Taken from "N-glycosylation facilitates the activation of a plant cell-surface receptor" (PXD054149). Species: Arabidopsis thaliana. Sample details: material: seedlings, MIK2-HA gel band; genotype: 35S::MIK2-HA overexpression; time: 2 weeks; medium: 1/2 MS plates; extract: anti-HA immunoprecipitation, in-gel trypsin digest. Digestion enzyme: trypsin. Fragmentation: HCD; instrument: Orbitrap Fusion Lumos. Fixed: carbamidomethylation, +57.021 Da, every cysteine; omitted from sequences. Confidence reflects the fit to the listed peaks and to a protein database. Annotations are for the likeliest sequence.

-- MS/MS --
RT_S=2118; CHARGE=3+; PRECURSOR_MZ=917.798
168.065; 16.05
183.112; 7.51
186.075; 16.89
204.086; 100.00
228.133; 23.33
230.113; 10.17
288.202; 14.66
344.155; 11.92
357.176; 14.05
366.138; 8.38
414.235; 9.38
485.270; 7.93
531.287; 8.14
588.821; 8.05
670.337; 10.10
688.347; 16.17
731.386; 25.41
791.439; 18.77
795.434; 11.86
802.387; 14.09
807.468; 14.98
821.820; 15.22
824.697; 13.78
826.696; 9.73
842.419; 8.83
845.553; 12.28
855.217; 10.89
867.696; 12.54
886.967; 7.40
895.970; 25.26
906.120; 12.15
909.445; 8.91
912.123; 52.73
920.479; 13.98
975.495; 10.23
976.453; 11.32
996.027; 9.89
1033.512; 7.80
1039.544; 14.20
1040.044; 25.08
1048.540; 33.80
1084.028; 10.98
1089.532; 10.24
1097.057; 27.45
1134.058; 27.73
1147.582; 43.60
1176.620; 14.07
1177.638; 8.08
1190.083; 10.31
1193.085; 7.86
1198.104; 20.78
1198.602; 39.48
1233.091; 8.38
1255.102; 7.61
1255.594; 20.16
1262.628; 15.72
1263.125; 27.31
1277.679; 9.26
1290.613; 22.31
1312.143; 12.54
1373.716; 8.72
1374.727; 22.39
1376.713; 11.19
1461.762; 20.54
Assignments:
y2	288.202
int LNE	357.176
int PSTK	414.235
b4	485.270
y4	531.287
y9^2+	588.821
b6-NH3	670.337
y12^2+	731.386
y6	791.439
b7	802.387
parent-NH3^3+	912.123
y7	920.479
y17^2+	975.495
b9	976.453
y8	1048.540
b10	1089.532
y20^2+	1134.058
y22^2+	1255.594
y10	1277.679
b12	1290.613
y23^2+	1312.143
y12	1461.762
ID: KLNETTDSSISNPSTKQEFLNEIR
ID confidence: near certain, 99%
Modified residues: none | Calculated mass: 2750.3723 Da | Bonds covered: 14 of 23 | Neutral mass: 2750.372 Da | Order not shown by the fragments: N3-E4, T5-D7, S11-N12, P13-S14, F19-L20, N21-E22, I23-R24